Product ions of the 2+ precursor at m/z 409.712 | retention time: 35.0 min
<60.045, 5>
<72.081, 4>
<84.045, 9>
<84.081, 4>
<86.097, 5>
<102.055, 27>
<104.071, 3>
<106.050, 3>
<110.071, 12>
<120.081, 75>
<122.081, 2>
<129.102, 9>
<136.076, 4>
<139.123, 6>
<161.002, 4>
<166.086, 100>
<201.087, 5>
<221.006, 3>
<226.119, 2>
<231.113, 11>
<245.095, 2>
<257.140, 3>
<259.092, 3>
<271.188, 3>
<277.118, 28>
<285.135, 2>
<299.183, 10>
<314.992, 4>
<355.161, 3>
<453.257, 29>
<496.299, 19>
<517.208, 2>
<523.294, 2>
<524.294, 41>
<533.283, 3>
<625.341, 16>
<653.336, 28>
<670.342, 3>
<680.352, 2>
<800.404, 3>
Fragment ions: y1 (166.086); b3 (299.183); b5 (453.257); b6 (524.294); b7 (653.336); y2-H2O (277.118); a3 (271.188); a6 (496.299); a7 (625.341); internal AE (201.087); internal APG (226.119); internal PGAE (355.161); imm(E-H2O) (84.045); imm(E) (102.055); imm(F) (120.081)
Potential peptides:
  RAAPGAEF 98%
Share of listed intensity explained: 79%
Cleavages seen: 4 of 7
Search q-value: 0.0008
From protein: Non-POU domain-containing octamer-binding protein (NONO, Q15233)
Location: 456-463
Residues whose order the peaks leave open: R1-A3, P4-G5

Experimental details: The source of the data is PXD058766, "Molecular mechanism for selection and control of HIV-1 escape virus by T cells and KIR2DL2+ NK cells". The study covers Homo sapiens and Human immunodeficiency virus 1. Recorded for this sample: strain: CD4.221-C*12:02; material: B lymphoblastoid cells; treatment: HIV-1 NL4-3 PolV472A infection; genotype: virus Pol V472A mutant; time: 3 days post infection; extract: HLA class I peptides (W6/32 immunoprecipitation); fraction: odd fraction pool. No protease digestion was performed before the peptides were measured. Data were collected on Q Exactive HF.